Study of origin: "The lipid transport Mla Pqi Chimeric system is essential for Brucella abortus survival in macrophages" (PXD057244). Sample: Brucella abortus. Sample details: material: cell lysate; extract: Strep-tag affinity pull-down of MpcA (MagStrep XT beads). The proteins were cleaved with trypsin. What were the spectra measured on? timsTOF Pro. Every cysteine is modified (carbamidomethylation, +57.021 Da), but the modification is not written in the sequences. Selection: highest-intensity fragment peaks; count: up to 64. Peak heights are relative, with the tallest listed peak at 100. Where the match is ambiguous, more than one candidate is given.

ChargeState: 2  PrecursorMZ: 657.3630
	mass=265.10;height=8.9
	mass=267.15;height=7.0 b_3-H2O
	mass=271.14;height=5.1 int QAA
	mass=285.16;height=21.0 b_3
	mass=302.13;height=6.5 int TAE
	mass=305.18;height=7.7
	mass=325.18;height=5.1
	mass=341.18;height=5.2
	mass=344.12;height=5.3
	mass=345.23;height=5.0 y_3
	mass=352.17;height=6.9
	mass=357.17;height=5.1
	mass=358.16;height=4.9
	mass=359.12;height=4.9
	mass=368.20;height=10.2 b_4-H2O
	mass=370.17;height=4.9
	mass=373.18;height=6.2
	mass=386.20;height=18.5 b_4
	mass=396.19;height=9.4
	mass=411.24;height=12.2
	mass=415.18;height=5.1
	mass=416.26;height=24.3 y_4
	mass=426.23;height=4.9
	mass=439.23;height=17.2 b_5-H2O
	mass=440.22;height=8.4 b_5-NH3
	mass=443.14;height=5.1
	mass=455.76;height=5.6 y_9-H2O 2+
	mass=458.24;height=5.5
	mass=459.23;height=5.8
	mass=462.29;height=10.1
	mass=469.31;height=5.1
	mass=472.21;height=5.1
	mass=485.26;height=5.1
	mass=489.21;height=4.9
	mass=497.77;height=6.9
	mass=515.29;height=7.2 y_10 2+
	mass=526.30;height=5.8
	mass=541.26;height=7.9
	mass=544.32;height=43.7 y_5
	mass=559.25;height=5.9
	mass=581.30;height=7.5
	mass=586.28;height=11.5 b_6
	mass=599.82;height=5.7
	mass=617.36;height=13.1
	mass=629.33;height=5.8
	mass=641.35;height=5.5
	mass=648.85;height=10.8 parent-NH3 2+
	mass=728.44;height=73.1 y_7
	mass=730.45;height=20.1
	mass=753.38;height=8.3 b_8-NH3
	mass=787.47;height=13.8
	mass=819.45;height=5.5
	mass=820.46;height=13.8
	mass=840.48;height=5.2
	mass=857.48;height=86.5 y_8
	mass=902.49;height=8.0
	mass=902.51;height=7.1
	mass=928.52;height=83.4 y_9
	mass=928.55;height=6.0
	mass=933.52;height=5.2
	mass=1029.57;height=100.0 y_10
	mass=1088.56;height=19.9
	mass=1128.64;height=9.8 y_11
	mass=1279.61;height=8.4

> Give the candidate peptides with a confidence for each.
ANVTAEAIQAAVR - 99%